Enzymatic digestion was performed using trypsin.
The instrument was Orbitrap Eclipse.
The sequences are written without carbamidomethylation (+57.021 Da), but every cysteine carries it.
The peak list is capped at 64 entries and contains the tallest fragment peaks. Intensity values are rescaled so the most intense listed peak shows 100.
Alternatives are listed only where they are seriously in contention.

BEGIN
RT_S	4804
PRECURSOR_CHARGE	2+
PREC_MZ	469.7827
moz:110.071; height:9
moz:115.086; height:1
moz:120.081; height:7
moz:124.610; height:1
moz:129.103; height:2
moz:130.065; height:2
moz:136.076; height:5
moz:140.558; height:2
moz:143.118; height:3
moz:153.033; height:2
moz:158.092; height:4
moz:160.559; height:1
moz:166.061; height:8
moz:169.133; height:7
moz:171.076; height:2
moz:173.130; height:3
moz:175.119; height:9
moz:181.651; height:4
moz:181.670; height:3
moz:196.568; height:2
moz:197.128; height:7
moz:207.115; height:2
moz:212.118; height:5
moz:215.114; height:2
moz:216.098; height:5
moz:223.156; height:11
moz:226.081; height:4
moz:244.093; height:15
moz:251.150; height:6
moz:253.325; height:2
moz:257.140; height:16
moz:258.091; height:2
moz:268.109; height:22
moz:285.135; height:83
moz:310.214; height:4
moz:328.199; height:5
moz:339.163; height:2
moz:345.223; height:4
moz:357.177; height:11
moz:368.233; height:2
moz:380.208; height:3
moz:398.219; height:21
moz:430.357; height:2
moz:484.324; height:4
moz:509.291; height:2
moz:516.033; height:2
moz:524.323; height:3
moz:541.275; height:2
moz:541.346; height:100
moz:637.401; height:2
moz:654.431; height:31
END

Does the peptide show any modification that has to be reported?
No.

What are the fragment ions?
  175.12 y1 +R
  345.22 y3 +IG
  541.35 y5 +PV
  654.43 y6 +I
  285.14 b2 +FH
  398.22 b3 +I
  158.09 y1-NH3
  215.11 y2-NH3
  328.20 y3-NH3
  524.32 y5-NH3
  637.40 y6-NH3
  380.21 b3-H2O
  257.14 a2
  169.13 int. PV-CO
  197.13 int. PV
  223.16 int. HI-CO
  251.15 int. HI
  310.21 int. IPV
  110.07 Imm-H
  120.08 Imm-F

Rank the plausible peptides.
FHIPVIGR
Estimated confidence: 99%

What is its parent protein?
Probable iron-sulfur-binding reductase (Rv0338c, O33268), residues 100 to 107.

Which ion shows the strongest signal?
The ion y5 gives the peak at m/z 541.346; it corresponds to the last 5 residues (PVIGR), charge 1+.